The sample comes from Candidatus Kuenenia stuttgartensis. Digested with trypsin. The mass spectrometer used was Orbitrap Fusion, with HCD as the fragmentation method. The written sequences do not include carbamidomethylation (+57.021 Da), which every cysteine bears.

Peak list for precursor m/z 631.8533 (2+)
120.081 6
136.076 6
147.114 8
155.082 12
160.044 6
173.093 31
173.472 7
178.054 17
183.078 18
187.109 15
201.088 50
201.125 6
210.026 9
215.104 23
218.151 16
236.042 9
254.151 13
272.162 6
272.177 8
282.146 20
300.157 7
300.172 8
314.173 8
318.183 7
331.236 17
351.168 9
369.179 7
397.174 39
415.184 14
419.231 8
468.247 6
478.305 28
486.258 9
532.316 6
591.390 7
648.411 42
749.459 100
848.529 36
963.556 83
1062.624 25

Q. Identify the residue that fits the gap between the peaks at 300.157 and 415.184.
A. The residue mass of aspartate (D) is 115.027, which matches the gap of 115.027.

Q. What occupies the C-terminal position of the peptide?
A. Lysine, i.e. K.

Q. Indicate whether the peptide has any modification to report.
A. None to report.

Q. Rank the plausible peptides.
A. EAVDVTGIFLAK (confidence 0.99)

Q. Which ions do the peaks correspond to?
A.
749.459 y7+
963.556 y9+
201.088 b2+
648.411 y6+
397.174 b4-H2O+
848.529 y8+
173.093 a2+
478.305 y4+
1062.624 y10+
215.104 internal-VD
282.146 b3-H2O+
183.078 b2-H2O+
331.236 y3+
218.151 y2+
187.109 internal-VD-CO
415.184 b4+
147.114 y1+
419.231 internal-TGIF
314.173 internal-VDV
318.183 internal-GIF
591.390 y5+
300.157 b3+
120.081 Imm-F
201.125 y2-NH3+
272.162 a3+